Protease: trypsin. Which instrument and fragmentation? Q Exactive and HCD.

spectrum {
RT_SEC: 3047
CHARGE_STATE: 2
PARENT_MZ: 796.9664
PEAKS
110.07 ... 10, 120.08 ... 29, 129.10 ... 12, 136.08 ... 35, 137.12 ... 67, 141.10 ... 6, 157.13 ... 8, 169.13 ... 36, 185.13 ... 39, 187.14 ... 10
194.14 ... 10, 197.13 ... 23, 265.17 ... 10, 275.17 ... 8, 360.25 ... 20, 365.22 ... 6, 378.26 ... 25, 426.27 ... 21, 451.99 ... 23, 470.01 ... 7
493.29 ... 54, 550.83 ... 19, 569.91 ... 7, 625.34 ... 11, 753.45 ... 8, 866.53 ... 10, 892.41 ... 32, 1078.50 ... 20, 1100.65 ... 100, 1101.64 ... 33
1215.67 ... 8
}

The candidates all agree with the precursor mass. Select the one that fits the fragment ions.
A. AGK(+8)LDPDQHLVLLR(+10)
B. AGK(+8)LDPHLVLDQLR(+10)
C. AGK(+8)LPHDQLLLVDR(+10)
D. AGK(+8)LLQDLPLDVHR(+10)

Select B (AGK(+8)LDPHLVLDQLR(+10)).

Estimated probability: 0.99
Marked peaks:
185.13	y1+ +R(+10)
426.27	y3+ +QL
753.45	y6+ +VLD
866.53	y7+ +L
1100.65	y9+ +PH
550.83	y9++
1215.67	y10+ +D
265.17	b3+ +AGK(+8)
378.26	b4+ +L
493.29	b5+ +D
360.25	b4-H2O+
194.14	GK(+8) internal
110.07	Imm-H